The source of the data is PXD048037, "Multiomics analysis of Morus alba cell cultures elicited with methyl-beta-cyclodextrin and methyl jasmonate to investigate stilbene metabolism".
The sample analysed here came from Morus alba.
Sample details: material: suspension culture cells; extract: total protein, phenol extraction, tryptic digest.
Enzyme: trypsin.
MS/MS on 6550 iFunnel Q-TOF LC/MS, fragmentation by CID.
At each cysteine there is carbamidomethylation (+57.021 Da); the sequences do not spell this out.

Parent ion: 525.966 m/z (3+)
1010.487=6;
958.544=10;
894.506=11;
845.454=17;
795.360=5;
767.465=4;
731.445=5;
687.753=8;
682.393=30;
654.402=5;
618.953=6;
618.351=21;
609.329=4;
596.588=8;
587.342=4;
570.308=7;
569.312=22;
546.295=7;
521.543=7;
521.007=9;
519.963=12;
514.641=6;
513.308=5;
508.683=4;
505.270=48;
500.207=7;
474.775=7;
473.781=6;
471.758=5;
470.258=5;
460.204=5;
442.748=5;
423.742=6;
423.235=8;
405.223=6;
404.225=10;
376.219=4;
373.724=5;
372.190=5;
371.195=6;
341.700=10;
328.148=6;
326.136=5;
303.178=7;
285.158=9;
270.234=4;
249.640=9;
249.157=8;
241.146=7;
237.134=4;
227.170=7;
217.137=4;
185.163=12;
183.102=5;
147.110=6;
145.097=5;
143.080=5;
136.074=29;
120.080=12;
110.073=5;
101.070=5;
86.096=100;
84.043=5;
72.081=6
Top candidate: RVNQAIYLLTTGAR [0.90]
Molecular formula: C69H118N22O20
Monoisotopic mass: 1574.8893 Da
Share of listed intensity explained: 61%
Bonds covered: 8 of 13
Measured neutral mass: 1574.876 Da
Stretches of unproven order: R1-Q4, G12-R14
Assignments:
303.178  y3
404.225  y4
505.270  y5
618.351  y6
731.445  y7
894.506  y8
249.640  b4 2+
569.312  b5
285.158  b5 2+
682.393  b6
341.700  b6 2+
845.454  b7
423.235  b7 2+
958.544  b8
120.080  b2-NH3 2+
654.402  a6
519.963  p-H2O 3+
72.081  imm. V
84.043  imm. Q-NH3
86.096  imm. L/I
101.070  imm. Q
136.074  imm. Y